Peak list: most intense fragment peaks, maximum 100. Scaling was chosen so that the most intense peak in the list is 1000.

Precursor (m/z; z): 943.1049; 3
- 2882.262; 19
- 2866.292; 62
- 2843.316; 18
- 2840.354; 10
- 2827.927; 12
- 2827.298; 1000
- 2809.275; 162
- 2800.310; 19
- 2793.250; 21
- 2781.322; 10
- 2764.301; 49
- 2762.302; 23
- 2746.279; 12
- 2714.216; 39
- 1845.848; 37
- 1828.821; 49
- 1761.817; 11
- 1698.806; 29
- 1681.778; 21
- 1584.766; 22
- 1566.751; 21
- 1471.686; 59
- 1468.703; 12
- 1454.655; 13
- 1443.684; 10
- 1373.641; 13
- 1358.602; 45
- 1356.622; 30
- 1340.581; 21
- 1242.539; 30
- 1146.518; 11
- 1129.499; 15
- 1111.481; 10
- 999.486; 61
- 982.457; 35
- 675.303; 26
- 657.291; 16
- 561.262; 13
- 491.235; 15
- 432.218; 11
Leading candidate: FNKDQQSAFYEILN[Ammonia-loss]M[Oxidation]PNLNEEQR, very weak
Peak annotations:
  2827.30 parent
  999.49 y(8)
  1471.69 b(12)
  1828.82 b(15)
  1358.60 b(11)
  982.46 y(8)-NH3
  1356.62 y(11)
  675.30 y(5)
  1584.77 b(13)
  1681.78 b(14)
  1340.58 b(11)-H2O
  1566.75 b(13)-H2O
  657.29 y(5)-H2O
  1129.50 y(9)-NH3
  561.26 y(4)
  1454.66 b(12)-NH3
  1146.52 y(9)
  1761.82 y(14)
  432.22 y(3)
  1443.68 a(12)

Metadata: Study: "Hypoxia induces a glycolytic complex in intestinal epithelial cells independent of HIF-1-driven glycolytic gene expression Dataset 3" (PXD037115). The sample derives from Homo sapiens. Experimental condition: strain: Caco-2; material: cells. Peptides were produced with trypsin as the protease. The instrument in this experiment was Q Exactive. These are deconvoluted peaks, so an ion of higher charge, the precursor included, can appear at its 1+ m/z.